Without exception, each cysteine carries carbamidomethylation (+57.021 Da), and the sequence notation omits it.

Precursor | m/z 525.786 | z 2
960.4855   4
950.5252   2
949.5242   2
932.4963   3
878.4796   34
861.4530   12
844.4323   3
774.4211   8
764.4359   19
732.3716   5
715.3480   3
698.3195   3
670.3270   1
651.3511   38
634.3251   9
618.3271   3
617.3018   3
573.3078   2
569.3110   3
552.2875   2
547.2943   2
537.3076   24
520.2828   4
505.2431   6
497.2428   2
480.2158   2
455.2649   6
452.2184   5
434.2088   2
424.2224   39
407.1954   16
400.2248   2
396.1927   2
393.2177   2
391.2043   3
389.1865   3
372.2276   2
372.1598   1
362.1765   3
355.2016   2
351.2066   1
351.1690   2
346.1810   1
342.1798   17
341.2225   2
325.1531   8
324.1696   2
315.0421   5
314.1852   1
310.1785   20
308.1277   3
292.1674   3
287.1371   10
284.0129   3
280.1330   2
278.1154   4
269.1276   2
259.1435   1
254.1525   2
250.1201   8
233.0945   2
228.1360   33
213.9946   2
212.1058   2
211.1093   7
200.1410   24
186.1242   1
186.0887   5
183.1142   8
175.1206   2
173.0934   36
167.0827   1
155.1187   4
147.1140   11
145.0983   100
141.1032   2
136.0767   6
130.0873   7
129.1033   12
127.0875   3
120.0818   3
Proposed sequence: TANLNINYK
Posterior probability: 99%
Chemical formula: C46H75N13O15; Calculated monoisotopic mass: 1049.5506 Da; Matched intensity: 79%; Protein match: Acyl-coenzyme A thioesterase THEM4 (THEM4, Q5T1C6); Protein positions: 177-185; Taxon: Homo sapiens; Order taken from the database: none
Marked peaks: {"y1": 147.1140, "y2": 310.1785, "y3": 424.2224, "y4": 537.3076, "y5": 651.3511, "y6": 764.4359, "y7": 878.4796, "y8": 949.5242, "b2": 173.0934, "b3": 287.1371, "b4": 400.2248, "y1-H2O": 129.1033, "y1-NH3": 130.0873, "y2-H2O": 292.1674, "y3-NH3": 407.1954, "y4-NH3": 520.2828, "y5-NH3": 634.3251, "y7-NH3": 861.4530, "y8-NH3": 932.4963, "b3-H2O": 269.1276, "b5-NH3": 497.2428, "a2": 145.0983, "a3": 259.1435, "a4": 372.2276, "int AN": 186.0887, "int NL-CO": 200.1410, "int NL": 228.1360, "int NY-CO": 250.1201, "int NY": 278.1154, "int LNI": 341.2225, "int NLN": 342.1798, "int NLNI": 455.2649, "int NINY": 505.2431, "immonium Y": 136.0767, "y8 13C": 950.5252}

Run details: Organism of origin: Homo sapiens. Fragmentation type: HCD.